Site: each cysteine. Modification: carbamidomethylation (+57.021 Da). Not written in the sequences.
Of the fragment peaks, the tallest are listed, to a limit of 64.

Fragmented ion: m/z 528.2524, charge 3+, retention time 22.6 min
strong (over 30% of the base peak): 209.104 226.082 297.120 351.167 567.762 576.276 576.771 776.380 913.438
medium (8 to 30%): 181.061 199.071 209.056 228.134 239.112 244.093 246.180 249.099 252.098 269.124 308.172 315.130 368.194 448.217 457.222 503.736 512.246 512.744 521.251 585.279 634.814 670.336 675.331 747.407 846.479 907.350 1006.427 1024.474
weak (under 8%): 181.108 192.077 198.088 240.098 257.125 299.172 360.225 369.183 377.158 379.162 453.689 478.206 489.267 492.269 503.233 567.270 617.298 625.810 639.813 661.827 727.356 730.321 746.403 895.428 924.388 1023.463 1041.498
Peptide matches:
1. ENAVQQHTGEENVK 0.99
Modifications: none
Molecular formula: C64H103N21O26
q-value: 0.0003
Source protein: tRNA-binding domain-containing protein (RvY_07154-1, A0A1D1V125)
Protein positions: 160-173
Species: Ramazzottius varieornatus
Precursor neutral mass: 1581.735 Da
Ion assignments: 226.082 (b(2)-H2O), 228.134 (internal-VQ), 239.112 (internal-HT), 244.093 (b(2)), 246.180 (y(2)), 257.125 (internal-QQ), 297.120 (b(3)-H2O), 299.172 (internal-AVQ), 315.130 (b(3)), 360.225 (y(3)), 448.217 (y(8)-H2O(2+)), 457.222 (y(8)(2+)), 489.267 (y(4)), 512.246 (y(9)-H2O(2+)), 512.744 (y(9)-NH3(2+)), 521.251 (y(9)(2+)), 576.276 (y(10)-H2O(2+)), 576.771 (y(10)-NH3(2+)), 585.279 (y(10)(2+)), 625.810 (y(11)-H2O(2+)), 634.814 (y(11)(2+)), 661.827 (y(12)-NH3(2+)), 670.336 (y(12)(2+)), 675.331 (y(6)), 727.356 (y(13)(2+)), 776.380 (y(7)), 895.428 (y(8)-H2O), 913.438 (y(8)), 1024.474 (y(9)-NH3), 1041.498 (y(9))

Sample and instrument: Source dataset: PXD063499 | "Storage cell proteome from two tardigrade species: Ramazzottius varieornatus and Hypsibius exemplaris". Species in the dataset: Ramazzottius varieornatus and Hypsibius exemplaris. Experimental condition: material: storage cells; treatment: starved 48 h. Proteolytic enzyme: trypsin. MS2 spectra: HCD, acquired on Orbitrap Exploris 480.